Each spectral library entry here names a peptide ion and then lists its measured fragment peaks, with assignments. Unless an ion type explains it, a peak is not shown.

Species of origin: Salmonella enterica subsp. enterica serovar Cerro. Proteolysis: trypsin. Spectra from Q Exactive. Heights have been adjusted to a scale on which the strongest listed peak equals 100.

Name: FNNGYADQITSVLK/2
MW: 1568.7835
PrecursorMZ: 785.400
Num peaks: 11
120.081 100 Imm-F
129.102 32 y1-H2O
136.076 48 Imm-Y
147.113 27 y1
260.197 16 y2
262.119 28 b2
446.297 15 y4
547.348 18 y5
903.514 18 y8
974.550 36 y9
1194.630 18 y11
Assignment confidence: 0.99

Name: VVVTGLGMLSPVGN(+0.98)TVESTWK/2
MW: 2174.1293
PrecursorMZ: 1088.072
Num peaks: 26
159.091 12 Imm-W
171.149 17 a2
199.144 42 b2
201.124 26 internal VT
240.134 15 internal VTG-H2O
258.144 16 internal VTG
272.161 15 internal TGL
298.213 8 b3
333.193 8 y2
369.176 8 internal PVGN(+0.98)
371.230 15 internal VTGL
521.274 26 y4
626.386 21 b7
650.314 21 y5
749.382 18 y6
757.430 8 b8
850.434 33 y7
851.424 14 y16-H2O++
965.464 15 y8
1022.484 37 y9
1218.601 100 y11
1305.636 89 y12
1418.718 40 y13
1549.772 17 y14
1606.774 53 y15
1776.867 10 y17
Assignment confidence: 0.98